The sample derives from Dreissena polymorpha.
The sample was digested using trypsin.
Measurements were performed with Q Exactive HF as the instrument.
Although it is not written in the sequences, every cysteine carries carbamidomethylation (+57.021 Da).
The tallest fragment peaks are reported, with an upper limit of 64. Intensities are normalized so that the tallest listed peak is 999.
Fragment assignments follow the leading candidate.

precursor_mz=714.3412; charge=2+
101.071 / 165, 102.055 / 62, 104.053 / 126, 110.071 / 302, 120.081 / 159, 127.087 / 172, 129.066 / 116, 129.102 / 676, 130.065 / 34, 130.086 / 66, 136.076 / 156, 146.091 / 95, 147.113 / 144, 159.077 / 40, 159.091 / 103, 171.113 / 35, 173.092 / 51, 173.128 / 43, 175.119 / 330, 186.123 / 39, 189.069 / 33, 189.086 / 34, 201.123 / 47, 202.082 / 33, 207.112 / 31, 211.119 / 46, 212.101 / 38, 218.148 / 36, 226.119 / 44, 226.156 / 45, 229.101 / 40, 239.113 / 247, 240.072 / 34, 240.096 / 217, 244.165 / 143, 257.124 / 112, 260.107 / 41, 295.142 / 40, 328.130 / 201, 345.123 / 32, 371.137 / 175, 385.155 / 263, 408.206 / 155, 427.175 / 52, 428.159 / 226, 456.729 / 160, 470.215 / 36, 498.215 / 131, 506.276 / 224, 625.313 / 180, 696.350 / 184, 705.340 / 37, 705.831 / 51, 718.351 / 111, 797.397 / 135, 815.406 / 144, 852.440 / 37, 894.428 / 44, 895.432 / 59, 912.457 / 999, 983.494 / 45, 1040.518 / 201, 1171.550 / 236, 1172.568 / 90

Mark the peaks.
175.119: y1+
506.276: y4+
718.351: y6+
815.406: y7+
408.206: y7++
912.457: y8+
456.729: y8++
983.494: y9+
1040.518: y10+
1171.550: y11+
257.124: b2+
797.397: y7-H2O+
895.432: y8-NH3+
239.113: b2-H2O+
240.096: b2-NH3+
371.137: b3-NH3+
427.175: b4-H2O+
428.159: b4-NH3+
498.215: b5-H2O+
101.071: a1+
705.340: prec-H2O++
705.831: prec-NH3++
129.066: int GA
173.128: int SL-CO
189.069: int MG
201.123: int SL
226.119: int GAP
260.107: int QM
104.053: immonium M

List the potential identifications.
QQMGAPPPDSLMR, high, 99%

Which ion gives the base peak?
m/z 912.457 is assigned as y8+, that is, the last 8 residues (PPPDSLMR), charge 1+.

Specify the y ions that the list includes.
y1, y4, y6, y7, y8, y9, y10 and y11.